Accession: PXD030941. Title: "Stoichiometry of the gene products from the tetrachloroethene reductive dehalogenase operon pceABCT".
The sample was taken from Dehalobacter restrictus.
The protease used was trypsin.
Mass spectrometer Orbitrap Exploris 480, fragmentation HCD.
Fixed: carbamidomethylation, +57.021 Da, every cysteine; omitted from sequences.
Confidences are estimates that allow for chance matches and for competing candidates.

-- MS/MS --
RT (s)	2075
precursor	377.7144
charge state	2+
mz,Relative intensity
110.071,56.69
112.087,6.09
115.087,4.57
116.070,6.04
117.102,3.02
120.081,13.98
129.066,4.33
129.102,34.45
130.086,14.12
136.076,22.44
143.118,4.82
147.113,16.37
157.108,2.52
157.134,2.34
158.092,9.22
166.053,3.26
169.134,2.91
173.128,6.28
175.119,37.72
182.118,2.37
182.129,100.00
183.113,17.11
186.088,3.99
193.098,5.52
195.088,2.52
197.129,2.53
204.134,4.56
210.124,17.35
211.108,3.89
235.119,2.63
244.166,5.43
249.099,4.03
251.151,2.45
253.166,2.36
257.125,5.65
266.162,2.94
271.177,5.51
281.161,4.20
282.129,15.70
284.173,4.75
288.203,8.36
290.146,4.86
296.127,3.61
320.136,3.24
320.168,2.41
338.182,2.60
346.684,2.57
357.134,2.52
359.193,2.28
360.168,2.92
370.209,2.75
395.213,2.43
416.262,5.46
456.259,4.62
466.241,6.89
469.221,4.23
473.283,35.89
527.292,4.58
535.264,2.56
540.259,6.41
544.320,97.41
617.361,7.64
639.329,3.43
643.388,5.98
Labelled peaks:
y1: 175.12
y2: 288.20
y3: 416.26
y4: 473.28
y5: 544.32
y6: 643.39
b2: 211.11
y1-H2O: 157.11
y1-NH3: 158.09
y2-NH3: 271.18
y4-NH3: 456.26
y5-NH3: 527.29
b2-H2O: 193.10
a2: 183.11
AGQ internal: 257.13
AGQL internal: 370.21
immonium R-NH3: 112.09
ID: (-17.03)-QVAGQLR
Certainty: very strong, 99%
Other candidates: none in contention
Elemental formula: C32H55N11O10
Calculated mass: 753.4133 Da
Precursor error: +1.2 ppm
Cleavages seen: 6 of 6
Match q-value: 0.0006
Source protein: ATP synthase subunit alpha (atpA, A0A857DK31)
Residues: 377-383
Protein's organism: Dehalobacter restrictus
Measured neutral mass: 753.414 Da